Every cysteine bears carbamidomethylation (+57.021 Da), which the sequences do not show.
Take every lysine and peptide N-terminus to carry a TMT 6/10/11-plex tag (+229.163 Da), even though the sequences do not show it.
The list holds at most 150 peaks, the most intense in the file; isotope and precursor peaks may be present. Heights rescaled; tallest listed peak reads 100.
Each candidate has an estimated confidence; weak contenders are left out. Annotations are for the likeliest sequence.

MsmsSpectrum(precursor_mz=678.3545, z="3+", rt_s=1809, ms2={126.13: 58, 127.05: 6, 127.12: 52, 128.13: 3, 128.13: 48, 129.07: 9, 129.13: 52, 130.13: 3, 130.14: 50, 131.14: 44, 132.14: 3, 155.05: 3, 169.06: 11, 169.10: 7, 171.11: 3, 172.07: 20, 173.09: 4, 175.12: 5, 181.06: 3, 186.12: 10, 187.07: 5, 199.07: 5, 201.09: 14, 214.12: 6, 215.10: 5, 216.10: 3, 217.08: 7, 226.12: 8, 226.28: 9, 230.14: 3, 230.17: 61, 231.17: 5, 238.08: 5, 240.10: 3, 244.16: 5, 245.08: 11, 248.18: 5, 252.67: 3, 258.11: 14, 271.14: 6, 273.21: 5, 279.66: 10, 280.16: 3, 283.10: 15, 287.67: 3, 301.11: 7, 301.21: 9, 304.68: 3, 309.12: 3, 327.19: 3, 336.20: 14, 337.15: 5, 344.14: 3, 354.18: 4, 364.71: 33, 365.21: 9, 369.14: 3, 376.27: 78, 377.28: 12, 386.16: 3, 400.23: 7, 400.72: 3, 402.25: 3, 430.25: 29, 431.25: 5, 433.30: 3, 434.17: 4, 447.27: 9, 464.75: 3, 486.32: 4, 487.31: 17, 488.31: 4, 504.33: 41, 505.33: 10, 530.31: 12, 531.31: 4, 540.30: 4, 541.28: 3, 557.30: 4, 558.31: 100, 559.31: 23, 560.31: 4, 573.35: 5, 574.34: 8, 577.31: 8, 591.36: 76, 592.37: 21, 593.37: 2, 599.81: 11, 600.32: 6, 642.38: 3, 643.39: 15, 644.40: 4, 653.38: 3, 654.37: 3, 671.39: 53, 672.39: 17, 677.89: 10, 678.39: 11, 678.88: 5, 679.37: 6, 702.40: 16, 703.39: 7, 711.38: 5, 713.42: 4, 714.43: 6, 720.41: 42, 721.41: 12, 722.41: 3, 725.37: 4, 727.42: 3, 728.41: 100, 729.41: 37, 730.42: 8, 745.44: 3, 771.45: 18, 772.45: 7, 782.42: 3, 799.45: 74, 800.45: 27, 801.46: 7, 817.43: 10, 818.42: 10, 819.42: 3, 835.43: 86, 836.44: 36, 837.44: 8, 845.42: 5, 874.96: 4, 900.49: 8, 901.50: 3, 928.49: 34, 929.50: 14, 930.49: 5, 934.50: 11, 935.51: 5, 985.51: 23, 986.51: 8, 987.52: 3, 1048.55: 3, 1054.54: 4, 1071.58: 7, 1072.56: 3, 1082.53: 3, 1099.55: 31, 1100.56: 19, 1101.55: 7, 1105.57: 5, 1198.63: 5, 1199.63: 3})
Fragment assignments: tag reporter = 126.13 | tag reporter = 127.12 | tag reporter = 128.13 | tag reporter = 128.13 | int(GA) = 129.07 | tag reporter = 129.13 | tag reporter = 130.13 | tag reporter = 130.14 | tag reporter = 131.14 | tag reporter+i = 132.14 | int(EG-H2O) = 169.06 | int(LG) = 171.11 | int(GN) = 172.07 | int(AE-CO) = 173.09 | int(NV-CO) = 186.12 | int(EG) = 187.07 | int(ES-H2O) = 199.07 | int(AE) = 201.09 | int(NV) = 214.12 | int(VD) = 215.10 | int(SQ) = 216.10 | int(ES) = 217.08 | intact tag = 230.17 | intact tag+i = 231.17 | int(EQ-H2O) = 240.10 | y2-NH3^2 = 244.16 | int(DE) = 245.08 | y2^2 = 252.67 | int(EQ) = 258.11 | int(GNV) = 271.14 | a1 = 273.21 | int(EGN-H2O) = 283.10 | y3-NH3^2 = 287.67 | int(EGN) = 301.11 | b1 = 301.21 | int(VDE) = 344.14 | y1 = 376.27 | y1+i = 377.28 | int(GNVD) = 386.16 | a2 = 402.25 | b2 = 430.25 | b2+i = 431.25 | y2-H2O = 486.32 | y2-NH3 = 487.31 | y2-NH3+i = 488.31 | y2 = 504.33 | y2+i = 505.33 | a3 = 530.31 | a3+i = 531.31 | b3-H2O = 540.30 | b3-NH3 = 541.28 | b3 = 558.31 | b3+i = 559.31 | b3+2i = 560.31 | y3-H2O = 573.35 | y3-NH3 = 574.34 | y3 = 591.36 | y3+i = 592.37 | y3+2i = 593.37 | a4 = 643.39 | a4+i = 644.40 | b4-H2O = 653.38 | b4-NH3 = 654.37 | b4 = 671.39 | b4+i = 672.39 | y4-H2O = 702.40 | b5-NH3 = 711.38 | y4 = 720.41 | y4+i = 721.41 | y4+2i = 722.41 | b5 = 728.41 | b5+i = 729.41 | b5+2i = 730.42 | b6-NH3 = 782.42 | b6 = 799.45 | b6+i = 800.45 | b6+2i = 801.46 | y5-H2O = 817.43 | y5 = 835.43 | y5+i = 836.44 | y5+2i = 837.44 | b7 = 928.49 | b7+i = 929.50 | b7+2i = 930.49 | y6 = 934.50 | y6+i = 935.51 | b8 = 985.51 | b8+i = 986.51 | b8+2i = 987.52 | y7 = 1048.55 | b9-NH3 = 1082.53 | b9 = 1099.55 | b9+i = 1100.56 | y8 = 1105.57 | b10 = 1198.63 | b10+i = 1199.63
First choice: AEQLGAEGNVDESQK (confidence 0.99)
Chemical formula: C79[13C]8H143N21[15N]2O32; Precursor error: -3.0 ppm; Intensity explained: 84%; Bond coverage: 14 of 14; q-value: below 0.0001; Observed mass: 2032.042 Da; Order taken from the database: none

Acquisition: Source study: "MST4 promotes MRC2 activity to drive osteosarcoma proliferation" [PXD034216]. This sample is of Homo sapiens origin. The sample: strain: SaOS-2; material: osteosarcoma cells; tmt mix: MST4 overexpression and empty vector control, three replicates each. For digestion, trypsin was used. The mass spectrometer used was Orbitrap Fusion, with HCD as the fragmentation method.